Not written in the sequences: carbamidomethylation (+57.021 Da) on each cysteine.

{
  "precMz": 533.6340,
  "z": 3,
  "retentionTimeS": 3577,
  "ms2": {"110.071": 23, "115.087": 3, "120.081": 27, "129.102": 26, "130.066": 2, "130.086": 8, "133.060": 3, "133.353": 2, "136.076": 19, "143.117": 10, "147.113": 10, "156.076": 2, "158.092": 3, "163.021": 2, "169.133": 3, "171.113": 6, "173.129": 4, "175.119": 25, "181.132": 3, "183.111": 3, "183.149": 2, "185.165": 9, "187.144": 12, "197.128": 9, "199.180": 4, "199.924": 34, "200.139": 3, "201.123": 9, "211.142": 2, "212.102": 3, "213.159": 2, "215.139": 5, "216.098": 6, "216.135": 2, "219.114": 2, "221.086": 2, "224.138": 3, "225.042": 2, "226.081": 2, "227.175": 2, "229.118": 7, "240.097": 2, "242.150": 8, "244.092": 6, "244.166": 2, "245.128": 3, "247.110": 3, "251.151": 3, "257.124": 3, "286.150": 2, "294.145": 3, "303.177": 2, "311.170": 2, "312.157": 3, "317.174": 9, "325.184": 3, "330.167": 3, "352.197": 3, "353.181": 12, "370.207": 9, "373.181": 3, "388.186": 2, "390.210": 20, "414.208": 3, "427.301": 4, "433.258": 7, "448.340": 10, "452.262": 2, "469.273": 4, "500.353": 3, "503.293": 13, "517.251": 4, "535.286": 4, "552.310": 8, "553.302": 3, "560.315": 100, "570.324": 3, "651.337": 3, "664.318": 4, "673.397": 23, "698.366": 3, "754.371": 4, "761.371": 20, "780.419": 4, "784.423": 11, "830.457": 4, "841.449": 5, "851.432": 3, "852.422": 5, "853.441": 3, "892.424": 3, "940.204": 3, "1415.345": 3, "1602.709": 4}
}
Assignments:
y1-NH3+: 158.092
y1+: 175.119
b2-H2O+: 224.138
b2+: 242.150
y2-NH3+: 286.150
y2+: 303.177
internal TLD-H2O: 312.157
internal TLD: 330.167
b3-H2O+: 352.197
b3-NH3+: 353.181
b3+: 370.207
y3-NH3+: 373.181
y3+: 390.210
b4+: 469.273
y4+: 503.293
b5-H2O+: 552.310
b5-NH3+: 553.302
y5+: 560.315
b5+: 570.324
y6+: 673.397
b7-H2O+: 780.419
y7-NH3+: 784.423
Assignment: QLQVTLDQLGISQR
Reliability: 99%
Mods: none | Calculated monoisotopic mass: 1597.8788 Da | Explained intensity: 39% | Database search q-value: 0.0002 | Measured neutral mass: 1597.880 Da | Residues whose order the peaks leave open: Q1-L2, L6-Q8

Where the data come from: Organism: Apis mellifera. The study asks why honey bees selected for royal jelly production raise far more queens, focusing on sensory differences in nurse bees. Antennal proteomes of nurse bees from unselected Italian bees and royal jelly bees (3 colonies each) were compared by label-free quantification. Proteins were subjected to digestion with trypsin. Spectra were acquired on Q Exactive.